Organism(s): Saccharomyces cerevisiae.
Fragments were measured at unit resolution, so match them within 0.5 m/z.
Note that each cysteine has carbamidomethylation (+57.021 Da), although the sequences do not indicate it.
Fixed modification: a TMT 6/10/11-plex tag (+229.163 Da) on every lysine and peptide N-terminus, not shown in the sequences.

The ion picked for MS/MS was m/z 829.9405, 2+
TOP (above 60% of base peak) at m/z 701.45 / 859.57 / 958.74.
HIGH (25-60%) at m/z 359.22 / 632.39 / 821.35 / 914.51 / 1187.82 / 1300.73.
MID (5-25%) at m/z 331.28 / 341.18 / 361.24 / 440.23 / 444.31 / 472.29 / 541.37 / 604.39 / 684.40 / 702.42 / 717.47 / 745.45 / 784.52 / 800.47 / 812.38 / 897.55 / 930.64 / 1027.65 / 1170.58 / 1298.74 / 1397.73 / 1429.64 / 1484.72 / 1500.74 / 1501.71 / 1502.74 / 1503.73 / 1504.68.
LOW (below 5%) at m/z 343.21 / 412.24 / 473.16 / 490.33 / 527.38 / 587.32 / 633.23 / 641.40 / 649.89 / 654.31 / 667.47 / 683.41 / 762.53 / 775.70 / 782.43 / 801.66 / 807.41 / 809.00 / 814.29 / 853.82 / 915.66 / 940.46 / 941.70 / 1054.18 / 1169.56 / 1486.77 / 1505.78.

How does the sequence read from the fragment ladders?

The precursor is at m/z 829.9405, its charge is 2+, and its neutral mass is 1657.866 Da.

y ions read from the C-terminal end; the starting point is water plus a proton (19.018):
y(n) 361.24: +342.22 = a mass that would fit R + W
y(n) 490.33: +129.09 = E
y(n) 701.45: +211.12 = a mass that would fit N + P
y(n) 800.47: +99.02 = V
y(n) 914.51: +114.04 = N
y(n) 1027.65: +113.14 = L/I
y(n) 1187.82: +160.17 = C(+57.02)
y(n) 1300.73: +112.91 = L/I
Going from the last y ion to the whole peptide (MH+): 358.14 = E with the terminal +229.16

b series, N-terminal end first, starting from the mass of a proton (1.007):
b1 359.22: +358.21 = E with the terminal +229.16
b3 632.39: +273.17 = a mass that would fit C(+57.02) + L/I, or S + W
b4 745.45: +113.06 = L/I
b5 859.57: +114.12 = N
b6 958.74: +99.17 = V
b(n) 1298.74: +340.00 = a gap that this step does not resolve
b(n) 1397.73: +98.99 = V
b(n) 1484.72: +86.99 = S
Last b ion to MH+ minus water: 156.14 = R

These steps get as far as ELCLNV{211.12}EVSR, leaving the gaps open. Leu and Ile weigh the same, so both are written L.

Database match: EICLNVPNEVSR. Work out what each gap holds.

211.12 Da is PN, whose residues add up to 211.096.
Whole peptide: calculated 1657.866 Da, measured 1657.866.

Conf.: high, 99%
Marked peaks: 331.28 (a1), 343.21 (y3-H2O), 359.22 (b1), 361.24 (y3), 444.31 (a2), 472.29 (b2 or y4-H2O), 490.33 (y4), 587.32 (y5-NH3), 604.39 (y5 or a3), 632.39 (b3), 633.23 (b3+i), 683.41 (y6-H2O), 684.40 (y6-NH3), 701.45 (y6), 702.42 (y6+i), 717.47 (a4), 745.45 (b4), 782.43 (y7-H2O), 800.47 (y7), 801.66 (y7+i), 821.35 (precursor-H2O^2), 859.57 (b5), 897.55 (y8-NH3), 914.51 (y8), 915.66 (y8+i), 930.64 (a6), 958.74 (b6), 1027.65 (y9), 1170.58 (y10-NH3), 1187.82 (y10), 1298.74 (b9), 1300.73 (y11), 1397.73 (b10), 1484.72 (b11)